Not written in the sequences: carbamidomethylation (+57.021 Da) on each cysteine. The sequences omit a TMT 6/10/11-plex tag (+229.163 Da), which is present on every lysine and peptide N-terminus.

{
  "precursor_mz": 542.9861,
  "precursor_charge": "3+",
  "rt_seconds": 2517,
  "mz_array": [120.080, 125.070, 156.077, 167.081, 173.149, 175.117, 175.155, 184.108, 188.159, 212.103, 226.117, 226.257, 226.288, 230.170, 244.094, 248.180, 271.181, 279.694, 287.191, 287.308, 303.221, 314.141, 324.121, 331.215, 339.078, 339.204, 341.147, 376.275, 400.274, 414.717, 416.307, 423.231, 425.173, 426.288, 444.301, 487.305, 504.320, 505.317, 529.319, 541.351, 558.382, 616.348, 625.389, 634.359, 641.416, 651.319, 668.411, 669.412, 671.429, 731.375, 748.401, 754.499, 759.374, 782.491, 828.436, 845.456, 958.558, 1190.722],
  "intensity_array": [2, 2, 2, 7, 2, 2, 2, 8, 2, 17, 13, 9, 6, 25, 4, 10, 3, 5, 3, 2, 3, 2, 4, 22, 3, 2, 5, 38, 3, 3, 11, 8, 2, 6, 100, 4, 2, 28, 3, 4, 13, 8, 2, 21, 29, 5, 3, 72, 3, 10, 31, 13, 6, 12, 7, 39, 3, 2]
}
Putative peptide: TLPQLPNEEK
Estimated probability: 0.99
Modified residues: only the fixed ones | Formula: C67[13C]8H125N15[15N]2O22 | Bonds covered: 9 of 9 | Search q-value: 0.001 | Protein match: Centrosomal protein of 170 kDa (CEP170, Q5SW79) | Protein positions: 644-653 | Organism: Homo sapiens | Measured neutral mass: 1625.936 Da
Identified fragments: 184.108 -> int PN-28, 212.103 -> int PN, 226.117 -> int PQ, 230.170 -> cleaved tag, 244.094 -> int NE, 303.221 -> a1, 331.215 -> b1, 339.204 -> int LPQ, 341.147 -> int PNE, 376.275 -> y1, 414.717 -> y5-17^2, 416.307 -> a2, 423.231 -> y5^2, 426.288 -> b2-18, 444.301 -> b2, 487.305 -> y2-18, 505.317 -> y2, 541.351 -> b3, 616.348 -> y3-18, 634.359 -> y3, 641.416 -> a4, 669.412 -> b4, 731.375 -> y4-17, 748.401 -> y4, 754.499 -> a5, 782.491 -> b5, 845.456 -> y5

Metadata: In terms of species, the sample is from Homo sapiens. Conditions of this sample: strain: SaOS-2; material: osteosarcoma cells; tmt mix: MST4 overexpression and empty vector control, three replicates each. Peptides were produced with trypsin as the protease. Fragment spectra were generated by HCD and measured on Orbitrap Fusion.